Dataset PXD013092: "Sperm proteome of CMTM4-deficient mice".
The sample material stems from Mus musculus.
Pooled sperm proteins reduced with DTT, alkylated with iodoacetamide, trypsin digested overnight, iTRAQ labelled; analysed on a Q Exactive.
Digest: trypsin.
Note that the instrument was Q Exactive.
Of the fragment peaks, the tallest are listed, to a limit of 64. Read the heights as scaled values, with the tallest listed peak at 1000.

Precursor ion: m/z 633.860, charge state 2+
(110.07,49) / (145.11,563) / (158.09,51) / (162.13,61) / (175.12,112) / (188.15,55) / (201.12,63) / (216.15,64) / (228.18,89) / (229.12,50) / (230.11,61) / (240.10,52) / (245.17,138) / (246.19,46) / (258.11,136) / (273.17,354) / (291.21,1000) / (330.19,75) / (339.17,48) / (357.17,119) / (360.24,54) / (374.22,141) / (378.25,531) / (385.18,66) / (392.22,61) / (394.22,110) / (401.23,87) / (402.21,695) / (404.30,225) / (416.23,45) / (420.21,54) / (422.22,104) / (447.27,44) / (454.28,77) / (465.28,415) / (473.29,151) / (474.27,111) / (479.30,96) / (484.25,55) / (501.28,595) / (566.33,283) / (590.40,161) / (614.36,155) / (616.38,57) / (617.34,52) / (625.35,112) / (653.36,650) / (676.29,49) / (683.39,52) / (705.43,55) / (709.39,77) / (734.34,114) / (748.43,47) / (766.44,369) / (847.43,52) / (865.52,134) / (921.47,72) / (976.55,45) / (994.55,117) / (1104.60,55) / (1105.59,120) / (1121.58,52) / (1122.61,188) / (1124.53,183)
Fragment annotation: 291.21 y1, 378.25 y2, 465.28 y3, 566.33 y4, 653.36 y5, 766.44 y6, 865.52 y7, 994.55 y8, 273.17 b1, 402.21 b2, 501.28 b3, 614.36 b4, 360.24 y2-H2O, 447.27 y3-H2O, 748.43 y6-H2O, 976.55 y8-H2O, 385.18 b2-NH3, 484.25 b3-NH3, 683.39 b5-H2O, 245.17 a1, 374.22 a2, 473.29 a3, 625.35 precursor-NH3^2, 201.12 internal IS, 229.12 internal EV, 145.11 tag ion
Best match: [+144.1021]-QEVISTSSK[+144.1021]
P(correct): 99%
Modifications: an iTRAQ 4-plex tag on the N-terminus and an iTRAQ 4-plex tag on K9
Molecular formula: C48[13C]6H95N13[15N]2O19
Explained intensity: 68%
Bond coverage: 8 of 8
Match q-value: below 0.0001
From protein: Small ribosomal subunit protein RACK1 (Rack1, P68040)
Protein's organism: Mus musculus
Observed mass: 1265.705 Da
Order taken from the database: none